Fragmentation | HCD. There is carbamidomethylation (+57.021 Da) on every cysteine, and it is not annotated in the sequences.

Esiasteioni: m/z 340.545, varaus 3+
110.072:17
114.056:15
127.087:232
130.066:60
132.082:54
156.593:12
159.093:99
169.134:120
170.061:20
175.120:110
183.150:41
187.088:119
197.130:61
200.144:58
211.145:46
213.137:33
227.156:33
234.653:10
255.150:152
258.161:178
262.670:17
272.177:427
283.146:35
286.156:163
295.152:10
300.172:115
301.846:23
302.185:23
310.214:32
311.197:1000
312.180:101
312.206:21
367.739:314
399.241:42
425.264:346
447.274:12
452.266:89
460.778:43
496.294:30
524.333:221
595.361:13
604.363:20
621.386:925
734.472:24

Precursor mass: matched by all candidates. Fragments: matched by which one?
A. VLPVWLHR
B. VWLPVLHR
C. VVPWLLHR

Select B (VWLPVLHR). b and y ions matched in the spectrum: 8 for A, 16 for B and 7 for C.

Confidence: confident
Fragment matches: 110.072 [imm. H], 156.593 [y2++], 159.093 [imm. W], 169.134 [int PV-CO], 175.120 [y1], 183.150 [int LP-CO], 197.130 [int PV], 211.145 [int LP], 213.137 [y3++], 258.161 [a2], 262.670 [y4++], 272.177 [int WL-CO], 286.156 [b2], 295.152 [y2-NH3], 300.172 [int WL], 310.214 [int LPV], 311.197 [y5++], 312.180 [y2], 367.739 [y6++], 399.241 [b3], 425.264 [y3], 447.274 [int PVLH], 452.266 [y7-NH3++], 460.778 [y7++], 496.294 [b4], 524.333 [y4], 595.361 [b5], 604.363 [y5-NH3], 621.386 [y5], 734.472 [y6]